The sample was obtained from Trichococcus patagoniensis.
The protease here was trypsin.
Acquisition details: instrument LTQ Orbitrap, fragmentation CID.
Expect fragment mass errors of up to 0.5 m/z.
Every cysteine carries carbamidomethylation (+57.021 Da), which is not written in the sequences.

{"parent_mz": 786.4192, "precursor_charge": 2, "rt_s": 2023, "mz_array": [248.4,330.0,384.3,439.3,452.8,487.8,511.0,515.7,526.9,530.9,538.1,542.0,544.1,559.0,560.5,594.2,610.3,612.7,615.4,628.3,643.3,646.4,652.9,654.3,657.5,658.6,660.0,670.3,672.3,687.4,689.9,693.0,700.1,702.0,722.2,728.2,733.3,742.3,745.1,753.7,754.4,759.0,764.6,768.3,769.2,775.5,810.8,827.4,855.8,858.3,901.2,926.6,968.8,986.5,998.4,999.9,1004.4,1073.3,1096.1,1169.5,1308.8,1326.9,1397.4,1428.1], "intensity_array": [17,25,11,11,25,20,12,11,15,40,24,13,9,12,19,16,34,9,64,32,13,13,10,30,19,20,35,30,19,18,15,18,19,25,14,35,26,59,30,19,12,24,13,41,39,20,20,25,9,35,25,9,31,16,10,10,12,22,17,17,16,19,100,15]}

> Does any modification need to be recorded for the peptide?
None to report.

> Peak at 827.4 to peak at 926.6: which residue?
Gap 99.2: valine (V), residue mass 99.1.

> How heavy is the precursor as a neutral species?
Taking the proton mass 1.00728 off the m/z and then multiplying by 2 gives 1570.824 Da.

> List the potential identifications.
1. MAAEENVLVQQIAR (confident, 98%)

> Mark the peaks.
- b13, 1397.4
- y5, 615.4
- b8, 858.3
- b7-NH3, 728.2
- b6-H2O, 628.3
- b7, 745.1
- y7, 827.4
- y10, 1169.5
- b6, 646.4
- y8, 926.6